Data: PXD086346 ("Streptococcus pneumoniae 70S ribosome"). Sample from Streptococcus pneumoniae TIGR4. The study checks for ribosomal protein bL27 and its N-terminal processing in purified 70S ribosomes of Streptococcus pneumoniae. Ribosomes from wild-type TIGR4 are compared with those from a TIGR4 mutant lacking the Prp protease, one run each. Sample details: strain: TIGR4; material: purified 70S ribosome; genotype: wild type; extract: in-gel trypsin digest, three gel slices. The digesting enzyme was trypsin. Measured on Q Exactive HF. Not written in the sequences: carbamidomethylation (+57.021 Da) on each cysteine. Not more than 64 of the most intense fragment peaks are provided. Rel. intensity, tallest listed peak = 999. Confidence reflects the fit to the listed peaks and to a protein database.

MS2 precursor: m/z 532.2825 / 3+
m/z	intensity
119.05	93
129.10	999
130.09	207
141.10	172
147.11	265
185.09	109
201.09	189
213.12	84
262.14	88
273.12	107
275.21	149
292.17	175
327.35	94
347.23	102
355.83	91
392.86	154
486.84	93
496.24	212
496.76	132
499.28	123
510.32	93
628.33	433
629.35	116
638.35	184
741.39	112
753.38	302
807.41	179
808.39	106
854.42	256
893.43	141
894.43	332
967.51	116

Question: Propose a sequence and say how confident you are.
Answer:
#1 KVAEAELTDEAYKK (99%)

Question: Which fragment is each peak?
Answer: y1 at 147.11, y2 at 275.21, y5 at 638.35, y6 at 753.38, y7 at 854.42, y8 at 967.51, b5 at 499.28, b6 at 628.33, y1-H2O at 129.10, y1-NH3 at 130.09, b3-H2O++ at 141.10

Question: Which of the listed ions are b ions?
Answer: b5 and b6.

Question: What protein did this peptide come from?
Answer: Foldase protein PrsA (prsA, Q97R51), residues 124 to 137.

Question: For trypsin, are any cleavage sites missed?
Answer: 2, on the C-terminal side of K1 and K13.